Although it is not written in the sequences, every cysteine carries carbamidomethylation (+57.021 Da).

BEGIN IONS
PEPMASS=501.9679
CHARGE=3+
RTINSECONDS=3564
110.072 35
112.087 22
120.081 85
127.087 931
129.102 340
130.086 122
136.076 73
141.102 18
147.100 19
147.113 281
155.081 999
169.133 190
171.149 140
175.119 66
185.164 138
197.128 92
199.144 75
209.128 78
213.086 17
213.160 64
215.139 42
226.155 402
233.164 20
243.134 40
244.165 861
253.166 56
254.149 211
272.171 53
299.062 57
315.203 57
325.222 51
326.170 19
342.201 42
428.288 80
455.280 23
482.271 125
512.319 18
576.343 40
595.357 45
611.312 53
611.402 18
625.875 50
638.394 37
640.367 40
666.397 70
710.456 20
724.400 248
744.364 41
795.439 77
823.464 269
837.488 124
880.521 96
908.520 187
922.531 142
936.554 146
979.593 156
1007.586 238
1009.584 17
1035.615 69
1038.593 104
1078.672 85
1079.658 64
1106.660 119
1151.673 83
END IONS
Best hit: GPVVIELRPDLAPK
Estimated probability: 99%
Next best: none close
Mods: none | Explained intensity: 67% | Backbone bonds with an ion: 10 of 13 | Protein: Peptidyl-prolyl cis-trans isomerase (HYPDE_33783, N0B4I2) | Protein positions: 18-31
Fragment ions:
147.113: y1
244.165: y2
315.203: y3
428.288: y4
640.367: y6
455.280: y8²⁺
1038.593: y9
1151.673: y10
576.343: y10²⁺
625.875: y11²⁺
155.081: b2
254.149: b3
129.102: y1-H2O
130.086: y1-NH3
666.397: y12-H2O²⁺
127.087: a2
226.155: a3
169.133: internal-PV-CO
171.149: internal-VV-CO
185.164: internal-VI-CO
197.128: internal-PV
199.144: internal-VV
213.086: internal-PD
213.160: internal-VI
215.139: internal-IE-CO
243.134: internal-IE
326.170: internal-PDL
342.201: internal-VIE
482.271: internal-LRPD
512.319: internal-IELR
112.087: R-NH3 immonium

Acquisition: Sample origin: Hyphomicrobium sp. MC8b. Experimental condition: strain: MC8b; material: cells; medium: mineral minimal medium; time: exponential phase; genome: PRJEB40967. Peptides were generated by digestion with trypsin. Data were collected on Q Exactive HF.